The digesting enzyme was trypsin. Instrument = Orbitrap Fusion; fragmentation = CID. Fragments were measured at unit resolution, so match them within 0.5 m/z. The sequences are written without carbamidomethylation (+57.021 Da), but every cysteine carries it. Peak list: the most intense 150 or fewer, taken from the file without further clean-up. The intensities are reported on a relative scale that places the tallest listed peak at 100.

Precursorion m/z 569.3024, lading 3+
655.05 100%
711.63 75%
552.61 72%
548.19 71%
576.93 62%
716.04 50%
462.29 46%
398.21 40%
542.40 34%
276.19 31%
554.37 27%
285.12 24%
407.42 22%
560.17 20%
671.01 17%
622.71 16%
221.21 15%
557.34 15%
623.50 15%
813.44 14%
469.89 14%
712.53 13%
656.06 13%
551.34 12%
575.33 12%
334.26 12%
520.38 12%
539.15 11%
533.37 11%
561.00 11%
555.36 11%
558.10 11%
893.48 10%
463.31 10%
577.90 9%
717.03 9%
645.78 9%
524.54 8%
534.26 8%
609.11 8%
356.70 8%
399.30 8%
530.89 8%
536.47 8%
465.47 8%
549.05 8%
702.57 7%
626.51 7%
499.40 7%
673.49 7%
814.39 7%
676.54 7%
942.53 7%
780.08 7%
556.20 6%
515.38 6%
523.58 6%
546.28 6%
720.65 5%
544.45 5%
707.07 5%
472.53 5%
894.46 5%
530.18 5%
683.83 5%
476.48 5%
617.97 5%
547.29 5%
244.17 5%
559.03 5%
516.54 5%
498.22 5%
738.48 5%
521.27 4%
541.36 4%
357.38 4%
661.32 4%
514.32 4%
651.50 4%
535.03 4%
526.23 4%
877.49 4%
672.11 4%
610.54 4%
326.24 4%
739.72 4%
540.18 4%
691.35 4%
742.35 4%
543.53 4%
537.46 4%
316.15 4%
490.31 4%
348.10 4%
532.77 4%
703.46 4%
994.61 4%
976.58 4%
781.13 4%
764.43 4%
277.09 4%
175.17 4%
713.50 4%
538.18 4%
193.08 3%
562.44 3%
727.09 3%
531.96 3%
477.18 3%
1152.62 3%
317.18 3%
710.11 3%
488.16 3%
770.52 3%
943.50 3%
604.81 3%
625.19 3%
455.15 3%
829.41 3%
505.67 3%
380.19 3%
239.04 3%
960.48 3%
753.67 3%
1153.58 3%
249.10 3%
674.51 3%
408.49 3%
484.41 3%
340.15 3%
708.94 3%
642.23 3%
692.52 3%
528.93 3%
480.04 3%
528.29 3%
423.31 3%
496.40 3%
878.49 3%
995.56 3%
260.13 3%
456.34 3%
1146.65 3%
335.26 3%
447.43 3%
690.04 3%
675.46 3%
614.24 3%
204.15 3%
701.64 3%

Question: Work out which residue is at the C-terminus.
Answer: It is arginine (R).

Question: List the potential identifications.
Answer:
  M(+15.99)HIGVPLETHIGETR | 99%

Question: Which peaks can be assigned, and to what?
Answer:
  175.17 y1
  276.19 y2
  462.29 y4
  575.33 y5
  356.70 y6++
  813.44 y7
  407.42 y7++
  942.53 y8
  1152.62 y10
  576.93 y10++
  655.05 y12++
  711.63 y13++
  285.12 b2
  398.21 b3
  455.15 b4
  554.37 b5
  764.43 b7
  893.48 b8
  994.61 b9
  622.71 b11++
  716.04 b13++
  557.34 y5-H2O or b10-H2O++
  399.30 b3 isotope
  463.31 y4 isotope
  555.36 b5 isotope
  814.39 y7 isotope
  894.46 b8 isotope
  943.50 y8 isotope
  995.56 b9 isotope
  1153.58 y10 isotope

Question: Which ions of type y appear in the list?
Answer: y1, y2, y4, y5, y6, y7, y8, y10, y12 and y13.

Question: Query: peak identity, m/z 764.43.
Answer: The peak at m/z 764.43 is b7: the first 7 residues (MHIGVPL), charge 1+.

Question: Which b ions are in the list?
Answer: b2, b3, b4, b5, b7, b8, b9, b11 and b13.